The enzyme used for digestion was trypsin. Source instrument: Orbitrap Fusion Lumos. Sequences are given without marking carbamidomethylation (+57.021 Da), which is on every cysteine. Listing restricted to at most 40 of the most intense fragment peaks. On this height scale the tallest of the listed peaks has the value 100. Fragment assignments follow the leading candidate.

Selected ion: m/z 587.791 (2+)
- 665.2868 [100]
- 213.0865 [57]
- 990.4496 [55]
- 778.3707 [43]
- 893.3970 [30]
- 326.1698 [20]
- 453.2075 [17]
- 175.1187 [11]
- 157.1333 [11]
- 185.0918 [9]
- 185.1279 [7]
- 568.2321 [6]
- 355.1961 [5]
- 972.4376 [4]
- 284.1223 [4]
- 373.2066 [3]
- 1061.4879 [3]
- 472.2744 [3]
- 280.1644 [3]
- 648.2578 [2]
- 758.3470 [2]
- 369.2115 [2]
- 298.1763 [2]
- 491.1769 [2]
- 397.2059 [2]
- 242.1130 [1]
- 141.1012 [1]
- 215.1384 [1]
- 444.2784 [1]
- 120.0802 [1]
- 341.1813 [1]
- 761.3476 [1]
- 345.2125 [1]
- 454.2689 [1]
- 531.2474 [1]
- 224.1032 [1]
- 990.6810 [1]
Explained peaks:
y5	665.2868
int. PD	213.0865
y8	990.4496
y6	778.3707
y7	893.3970
int. PDL	326.1698
y3	453.2075
y1	175.1187
a2	157.1333
int. PD-CO	185.0918
b2	185.1279
y4	568.2321
y8-H2O	972.4376
int. APD	284.1223
y9	1061.4879
y5-NH3	648.2578
a4	369.2115
int. PDYD	491.1769
b4	397.2059
y6-NH3	761.3476
y9++	531.2474
Candidate peptides:
1) IAPDLPDYDR (99%)
Calculated mass: 1173.5666 Da
Share of listed intensity explained: 93%
Stretches of unproven order: Y8-D9